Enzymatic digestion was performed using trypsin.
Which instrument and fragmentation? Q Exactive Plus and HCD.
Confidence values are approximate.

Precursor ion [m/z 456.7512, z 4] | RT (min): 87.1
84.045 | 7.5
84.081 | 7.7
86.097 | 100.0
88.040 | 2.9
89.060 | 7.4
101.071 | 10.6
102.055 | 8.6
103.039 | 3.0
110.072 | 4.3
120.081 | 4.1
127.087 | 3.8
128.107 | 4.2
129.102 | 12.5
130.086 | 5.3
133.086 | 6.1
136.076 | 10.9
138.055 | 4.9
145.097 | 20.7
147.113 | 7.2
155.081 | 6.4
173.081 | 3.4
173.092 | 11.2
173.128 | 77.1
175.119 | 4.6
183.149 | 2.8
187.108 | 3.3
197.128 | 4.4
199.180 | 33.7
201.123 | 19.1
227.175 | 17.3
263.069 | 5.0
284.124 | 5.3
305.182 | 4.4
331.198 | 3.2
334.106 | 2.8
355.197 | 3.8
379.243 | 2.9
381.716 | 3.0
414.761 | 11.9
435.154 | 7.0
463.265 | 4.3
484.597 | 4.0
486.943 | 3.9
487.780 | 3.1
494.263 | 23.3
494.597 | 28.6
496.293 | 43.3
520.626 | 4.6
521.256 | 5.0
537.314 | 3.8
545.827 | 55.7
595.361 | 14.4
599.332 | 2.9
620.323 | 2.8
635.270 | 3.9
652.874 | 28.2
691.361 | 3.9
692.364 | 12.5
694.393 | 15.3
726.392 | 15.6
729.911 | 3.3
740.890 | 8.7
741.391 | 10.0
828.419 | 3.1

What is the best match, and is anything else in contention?
* TVTAM[+15.9949]DVVYALKRQGR [high, 99%]

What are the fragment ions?
imm(Q-NH3) 84.045, imm(K-NH3) 84.081, imm(L/I) 86.097, imm(D) 88.040, imm(Q) 101.071, imm(Y) 136.076, int. TA-CO 145.097, int. TA-H2O 155.081, int. TA 173.092, a2 173.128, y1 175.119, b2 201.123, int. M[+15.9949]D 263.069, y8^3+ 331.198, int. AM[+15.9949]D 334.106, b4-H2O 355.197, y6^2+ 379.243, y7^2+ 414.761, int. TAM[+15.9949]D 435.154, y12^3+ 484.597, y8-NH3^2+ 487.780, y8^2+ 496.293, y9-NH3^2+ 537.314, y9^2+ 545.827, y10^2+ 595.361, b6 635.270, y11^2+ 652.874, y12-CH4SO^2+ 694.393, y12^2+ 726.392

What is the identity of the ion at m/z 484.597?
At m/z 484.597 the ion is y12^3+, which denotes the last 12 residues (MDVVYALKRQGR), charge 3+.

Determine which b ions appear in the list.
b2 and b6.

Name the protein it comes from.
Histone H4 (H4C1, P62805), residues 81 to 96.

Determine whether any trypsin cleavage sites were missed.
Yes, 2: after K12 and R13.